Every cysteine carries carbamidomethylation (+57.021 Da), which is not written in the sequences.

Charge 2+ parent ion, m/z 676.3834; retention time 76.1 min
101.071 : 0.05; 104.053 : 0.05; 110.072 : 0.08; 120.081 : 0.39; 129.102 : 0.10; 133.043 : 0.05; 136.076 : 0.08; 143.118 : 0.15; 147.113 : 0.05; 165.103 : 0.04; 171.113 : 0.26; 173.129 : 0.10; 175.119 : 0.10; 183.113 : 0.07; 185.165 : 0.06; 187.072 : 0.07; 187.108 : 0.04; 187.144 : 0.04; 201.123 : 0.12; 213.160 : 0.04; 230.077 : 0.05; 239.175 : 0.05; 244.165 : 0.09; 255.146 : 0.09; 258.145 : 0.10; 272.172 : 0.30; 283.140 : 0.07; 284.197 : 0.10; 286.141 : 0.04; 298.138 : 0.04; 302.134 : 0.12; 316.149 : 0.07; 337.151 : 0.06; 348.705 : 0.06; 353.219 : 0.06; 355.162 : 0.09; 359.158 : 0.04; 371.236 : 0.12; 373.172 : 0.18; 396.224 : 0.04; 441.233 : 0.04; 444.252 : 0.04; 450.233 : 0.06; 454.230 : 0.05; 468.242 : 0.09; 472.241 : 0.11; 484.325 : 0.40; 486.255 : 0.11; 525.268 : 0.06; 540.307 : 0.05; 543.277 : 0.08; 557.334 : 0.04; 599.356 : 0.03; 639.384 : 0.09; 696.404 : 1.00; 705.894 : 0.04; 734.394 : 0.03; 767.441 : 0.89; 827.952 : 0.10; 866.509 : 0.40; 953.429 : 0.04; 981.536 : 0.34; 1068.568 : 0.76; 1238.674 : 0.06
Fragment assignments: 175.119: y1 | 272.172: y2 | 484.325: y4 | 599.356: y5 | 696.404: y6 | 348.705: y6++ | 767.441: y7 | 866.509: y8 | 1068.568: y10 | 1238.674: y12 | 171.113: b2 | 284.197: b3 | 486.255: b5 | 255.146: y2-NH3 | 353.219: b4-H2O | 468.242: b5-H2O | 143.118: a2 | 173.129: int. IS-CO | 183.113: int. IS-H2O | 185.165: int. LV-CO | 201.123: int. IS | 213.160: int. LV | 258.145: int. GIS | 286.141: int. DVA | 298.138: int. ISD-H2O | 302.134: int. SDV | 316.149: int. ISD | 373.172: int. GISD
Putative peptide: LGISDVAPDLVPR - 99%
Molecular formula: C60H102N16O19
Monoisotopic mass: 1350.7507 Da
Error: +1.1 ppm
Matched intensity: 67%
Bond coverage: 10 of 12
From protein: Aminotransferase (MXAN_3386, Q1D6Z0)
Protein positions: 215-227
Measured neutral mass: 1350.752 Da
Residues whose order the peaks leave open: S4-D5, L10-V11

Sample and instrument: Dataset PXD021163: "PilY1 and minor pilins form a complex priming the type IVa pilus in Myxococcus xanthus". Sampled organism(s): Myxococcus xanthus DK 1622. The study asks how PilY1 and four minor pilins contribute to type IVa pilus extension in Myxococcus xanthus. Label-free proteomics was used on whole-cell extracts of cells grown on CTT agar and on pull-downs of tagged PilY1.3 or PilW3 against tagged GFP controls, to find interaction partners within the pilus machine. The peptides result from digestion with trypsin. MS instrument: Q Exactive.